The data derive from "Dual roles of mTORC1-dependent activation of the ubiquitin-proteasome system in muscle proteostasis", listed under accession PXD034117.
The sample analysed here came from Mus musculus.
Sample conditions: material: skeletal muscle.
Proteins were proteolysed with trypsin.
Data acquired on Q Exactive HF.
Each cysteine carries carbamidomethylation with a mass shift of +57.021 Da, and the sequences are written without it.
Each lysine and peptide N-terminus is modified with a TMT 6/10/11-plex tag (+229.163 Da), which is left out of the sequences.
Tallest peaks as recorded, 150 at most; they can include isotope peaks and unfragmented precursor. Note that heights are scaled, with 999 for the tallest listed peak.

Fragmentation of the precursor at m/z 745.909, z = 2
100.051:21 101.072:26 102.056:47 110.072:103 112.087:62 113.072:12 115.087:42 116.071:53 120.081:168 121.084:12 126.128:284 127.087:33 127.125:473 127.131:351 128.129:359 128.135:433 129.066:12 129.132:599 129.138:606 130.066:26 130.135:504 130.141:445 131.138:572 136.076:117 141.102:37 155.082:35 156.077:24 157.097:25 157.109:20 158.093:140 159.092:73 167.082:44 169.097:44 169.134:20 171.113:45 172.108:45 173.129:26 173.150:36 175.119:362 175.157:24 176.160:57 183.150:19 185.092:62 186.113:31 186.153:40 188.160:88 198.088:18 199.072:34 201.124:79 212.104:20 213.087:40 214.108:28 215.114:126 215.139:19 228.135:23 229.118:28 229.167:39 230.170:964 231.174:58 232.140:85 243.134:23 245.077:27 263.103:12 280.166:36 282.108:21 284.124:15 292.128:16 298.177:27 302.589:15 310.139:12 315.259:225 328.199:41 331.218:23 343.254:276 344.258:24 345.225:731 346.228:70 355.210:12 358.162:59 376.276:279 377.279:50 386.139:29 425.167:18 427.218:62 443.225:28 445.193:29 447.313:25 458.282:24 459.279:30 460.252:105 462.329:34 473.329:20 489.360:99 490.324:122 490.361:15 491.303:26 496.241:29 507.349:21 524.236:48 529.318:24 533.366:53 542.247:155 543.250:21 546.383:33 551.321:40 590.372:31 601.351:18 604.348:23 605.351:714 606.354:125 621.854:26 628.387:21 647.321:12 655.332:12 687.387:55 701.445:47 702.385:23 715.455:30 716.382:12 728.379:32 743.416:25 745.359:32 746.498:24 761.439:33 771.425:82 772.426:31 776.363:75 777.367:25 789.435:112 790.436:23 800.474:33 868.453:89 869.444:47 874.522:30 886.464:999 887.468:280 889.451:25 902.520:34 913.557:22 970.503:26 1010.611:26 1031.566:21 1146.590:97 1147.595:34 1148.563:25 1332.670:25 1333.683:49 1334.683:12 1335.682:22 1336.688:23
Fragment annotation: 102.056 [E immonium] | 112.087 [R-NH3 immonium] | 120.081 [F immonium] | 121.084 [F immonium iso1] | 126.128 [reporter] | 127.125 [reporter] | 127.131 [reporter] | 128.129 [reporter] | 128.135 [reporter] | 129.132 [reporter] | 129.138 [reporter] | 130.135 [reporter] | 130.141 [reporter] | 131.138 [reporter] | 157.097 [PS-CO internal] | 157.109 [y1-H2O] | 158.093 [y1-NH3] | 167.082 [PS-H2O internal] | 171.113 [IG internal] | 173.129 [SL-CO internal] | 175.119 [y1] | 185.092 [PS internal] | 201.124 [SL internal] | 213.087 [DP internal] | 215.114 [y2-NH3] | 215.139 [LE-CO internal] | 229.118 [DI internal] | 230.170 [cleaved tag] | 231.174 [cleaved tag iso1] | 232.140 [y2] | 243.134 [LE internal] | 245.077 [ED internal] | 263.103 [FD internal] | 280.166 [PSL-H2O internal] | 298.177 [PSL internal] | 315.259 [a1] | 328.199 [y3-NH3] | 343.254 [b1] | 344.258 [b1 iso1] | 345.225 [y3] | 346.228 [y3 iso1] | 358.162 [LED internal] | 427.218 [PSLE internal] | 443.225 [y4-NH3] | 445.193 [SLED internal] | 460.252 [y4] | 462.329 [a2] | 490.324 [b2] | 542.247 [PSLED internal] | 543.250 [PSLED internal iso1] | 605.351 [b3] | 606.354 [b3 iso1] | 655.332 [PSLEDI internal] | 702.385 [y6] | 761.439 [a5] | 771.425 [b5-H2O] | 772.426 [b5-H2O iso1] | 789.435 [b5] | 790.436 [b5 iso1] | 868.453 [y8-H2O] | 869.444 [y8-NH3] | 874.522 [a6] | 886.464 [y8] | 887.468 [y8 iso1] | 902.520 [b6] | 1031.566 [b7] | 1146.590 [b8] | 1147.595 [b8 iso1] | 1148.563 [y10]
Top hit: LFDPSLEDIGR
ID confidence: 99%
Not ruled out: none
Bond coverage: 9 of 10
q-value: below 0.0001
Source protein: GTP-binding protein 8 (Gtpbp8, Q9CY28)
Precursor neutral mass: 1489.803 Da
Order not shown by the fragments: P4-S5